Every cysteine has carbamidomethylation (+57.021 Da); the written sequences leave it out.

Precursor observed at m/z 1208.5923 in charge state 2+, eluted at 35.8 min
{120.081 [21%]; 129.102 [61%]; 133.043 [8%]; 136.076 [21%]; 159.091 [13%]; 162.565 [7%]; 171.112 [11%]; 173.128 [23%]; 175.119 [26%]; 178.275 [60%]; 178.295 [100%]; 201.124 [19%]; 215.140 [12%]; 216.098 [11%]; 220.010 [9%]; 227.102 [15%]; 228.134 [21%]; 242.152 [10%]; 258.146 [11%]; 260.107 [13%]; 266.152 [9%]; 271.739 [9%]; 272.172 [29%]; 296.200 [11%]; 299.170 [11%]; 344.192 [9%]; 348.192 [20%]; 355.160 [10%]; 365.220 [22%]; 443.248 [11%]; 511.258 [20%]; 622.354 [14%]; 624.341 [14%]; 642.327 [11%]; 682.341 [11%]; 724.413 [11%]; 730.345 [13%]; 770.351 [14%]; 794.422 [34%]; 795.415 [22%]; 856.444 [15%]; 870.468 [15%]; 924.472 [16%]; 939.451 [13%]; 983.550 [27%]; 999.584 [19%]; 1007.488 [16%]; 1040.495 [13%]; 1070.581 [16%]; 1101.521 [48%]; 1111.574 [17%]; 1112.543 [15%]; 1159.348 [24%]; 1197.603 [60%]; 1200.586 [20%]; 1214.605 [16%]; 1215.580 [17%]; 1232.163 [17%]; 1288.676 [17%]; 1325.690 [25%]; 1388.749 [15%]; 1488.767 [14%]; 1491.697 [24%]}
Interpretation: SFIYIAVMNYLPTMEFSHPR
Est. probability: 90%
PTMs: none; Monoisotopic mass: 2415.1755 Da; Bond coverage: 8 of 19; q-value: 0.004; From protein: 5'-3' exonuclease PLD3 (Pld3, O35405); Species: Mus musculus; Stretches of unproven order: S1-I3, A6-M8, N9-Y10, P12-H18
What each peak is: 120.08 [imm. F] | 136.08 [imm. Y] | 175.12 [y1] | 272.17 [y2] | 348.19 [b3] | 511.26 [b4] | 624.34 [b5] | 1101.52 [y9] | 1112.54 [b19-H2O(2+)] | 1214.61 [y10] | 1491.70 [y12]

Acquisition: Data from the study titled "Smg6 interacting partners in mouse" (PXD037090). This one is from Mus musculus. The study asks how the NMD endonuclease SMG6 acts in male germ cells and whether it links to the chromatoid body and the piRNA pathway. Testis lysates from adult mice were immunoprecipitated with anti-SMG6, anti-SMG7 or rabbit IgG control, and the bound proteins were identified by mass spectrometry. The protein sample was treated with trypsin for digestion. Note that the data were acquired on LTQ Orbitrap Elite with HCD fragmentation.